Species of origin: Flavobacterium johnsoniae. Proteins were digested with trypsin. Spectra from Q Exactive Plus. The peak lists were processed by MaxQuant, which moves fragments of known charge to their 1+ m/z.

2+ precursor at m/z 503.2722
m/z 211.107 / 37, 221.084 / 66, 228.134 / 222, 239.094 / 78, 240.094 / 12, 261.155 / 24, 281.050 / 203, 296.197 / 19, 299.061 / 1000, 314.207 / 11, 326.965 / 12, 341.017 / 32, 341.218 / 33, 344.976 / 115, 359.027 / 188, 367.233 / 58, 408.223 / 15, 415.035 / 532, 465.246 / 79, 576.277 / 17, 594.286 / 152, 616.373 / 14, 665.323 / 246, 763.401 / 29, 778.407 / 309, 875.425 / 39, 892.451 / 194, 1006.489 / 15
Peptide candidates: {"INLAEGFNK": "very strong, 99%"}
Mods: none; Elemental formula: C45H72N12O14; Calculated mass: 1004.5291 Da; Error: +0.7 ppm; Backbone bonds with an ion: 7 of 8; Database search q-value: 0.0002; Taxon: Flavobacterium johnsoniae; Precursor neutral mass: 1004.530 Da; Residues the ladder does not order: N8-K9
Peak assignments:
778.407  y7
665.323  y6
228.134  b2
892.451  y8
594.286  y5
465.246  y4
875.425  y8-17
211.107  b2-17
341.218  b3
261.155  y2
576.277  y5-18
408.223  y3